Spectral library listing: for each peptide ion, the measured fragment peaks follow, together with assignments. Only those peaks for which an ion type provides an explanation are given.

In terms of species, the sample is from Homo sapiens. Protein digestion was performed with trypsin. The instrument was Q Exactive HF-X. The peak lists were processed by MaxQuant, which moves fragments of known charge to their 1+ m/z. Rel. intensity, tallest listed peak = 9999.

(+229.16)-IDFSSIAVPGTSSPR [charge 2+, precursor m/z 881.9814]
1. [1762.953]=9999 "precursor"
2. [1420.701]=2165 "y14"
3. [1305.677]=2450 "y13"
4. [1158.611]=909 "y12"
5. [1071.579]=749 "y11"
6. [1062.604]=1599 "b8"
7. [963.536]=2707 "b7"
8. [892.499]=1042 "b6"
9. [871.464]=1030 "y9"
10. [800.426]=470 "y8"
11. [779.414]=1228 "b5"
12. [701.358]=2114 "y7"
13. [692.382]=630 "b4"
14. [684.331]=795 "y7-NH3"
15. [605.351]=516 "b3"
16. [458.281]=3452 "b2"
17. [343.254]=3310 "b1"
18. [315.259]=2800 "a1"
19. [272.172]=845 "y2"
20. [255.145]=1182 "y2-NH3"
21. [230.170]=9931 "whole tag"
22. [175.119]=3286 "y1"
23. [158.092]=576 "y1-NH3"
Match probability: 99%

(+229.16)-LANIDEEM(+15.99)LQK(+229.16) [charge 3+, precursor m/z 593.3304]
1. [1161.562]=341 "b8"
2. [1014.530]=3032 "b7"
3. [996.515]=363 "b7-H2O"
4. [986.535]=787 "a7"
5. [756.446]=7787 "b5"
6. [700.456]=1163 "y4-CH4SO"
7. [641.419]=3515 "b4"
8. [617.418]=4157 "y3"
9. [613.423]=1241 "a4"
10. [528.335]=8402 "b3"
11. [504.334]=7885 "y2"
12. [500.340]=498 "a3"
13. [487.307]=3127 "y2-NH3"
14. [486.324]=702 "y2-H2O"
15. [414.291]=2136 "b2"
16. [376.276]=9999 "y1"
17. [343.254]=1847 "b1"
18. [315.259]=752 "a1"
19. [277.085]=829 "int. EM(+15.99)"
20. [259.092]=759 "int. EE"
21. [259.075]=534 "int. EM(+15.99)-H2O"
22. [245.077]=1238 "int. DE"
23. [244.158]=366 "y2-NH3²⁺"
24. [241.082]=615 "int. EE-H2O"
25. [230.170]=6908 "whole tag"
26. [229.118]=480 "int. ID"
27. [217.082]=732 "int. DE-CO"
28. [102.055]=2859 "Imm-E"
29. [101.071]=501 "Imm-Q"
Match probability: 99%

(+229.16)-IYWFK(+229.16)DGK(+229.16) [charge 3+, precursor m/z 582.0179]
1. [1052.651]=1073 "y5"
2. [905.578]=306 "y4"
3. [839.461]=385 "b4"
4. [692.397]=888 "b3"
5. [664.399]=417 "a3"
6. [548.324]=2001 "y3"
7. [506.318]=1258 "b2"
8. [478.323]=378 "a2"
9. [433.297]=4452 "y2"
10. [376.275]=2217 "y1"
11. [343.254]=3185 "b1"
12. [315.259]=2322 "a1"
13. [230.170]=9999 "whole tag"
14. [159.092]=791 "Imm-W"
15. [136.076]=781 "Imm-Y"
16. [120.081]=699 "Imm-F"
Match probability: 99%

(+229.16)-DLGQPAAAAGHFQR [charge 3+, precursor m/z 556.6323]
1. [1025.527]=827 "y10"
2. [928.474]=1171 "y9"
3. [857.438]=3481 "y8"
4. [840.412]=260 "y8-NH3"
5. [811.452]=449 "b6"
6. [794.425]=389 "b6-NH3"
7. [786.399]=2610 "y7"
8. [740.414]=1069 "b5"
9. [715.363]=2678 "y6"
10. [644.326]=2275 "y5"
11. [643.362]=9999 "b4"
12. [626.336]=366 "b4-NH3"
13. [615.367]=1753 "a4"
14. [587.305]=1354 "y4"
15. [515.303]=3520 "b3"
16. [458.281]=1520 "b2"
17. [450.245]=1014 "y3"
18. [433.219]=278 "y3-NH3"
19. [430.286]=444 "a2"
20. [413.193]=330 "int. HFQ"
21. [345.197]=1165 "b1"
22. [303.177]=353 "y2"
23. [266.125]=356 "int. AGH"
24. [240.134]=1016 "int. PAA"
25. [230.170]=1470 "whole tag"
26. [195.088]=496 "int. GH"
27. [186.087]=328 "int. GQ"
28. [175.119]=2076 "y1"
29. [169.097]=1429 "int. PA"
30. [158.092]=398 "y1-NH3"
31. [143.081]=321 "int. AA"
32. [141.102]=969 "int. PA-CO"
33. [120.081]=530 "Imm-F"
34. [115.087]=457 "int. AA-CO"
35. [112.087]=370 "Imm-R-NH3"
36. [110.071]=2125 "Imm-H"
37. [101.071]=791 "Imm-Q"
Match probability: 99%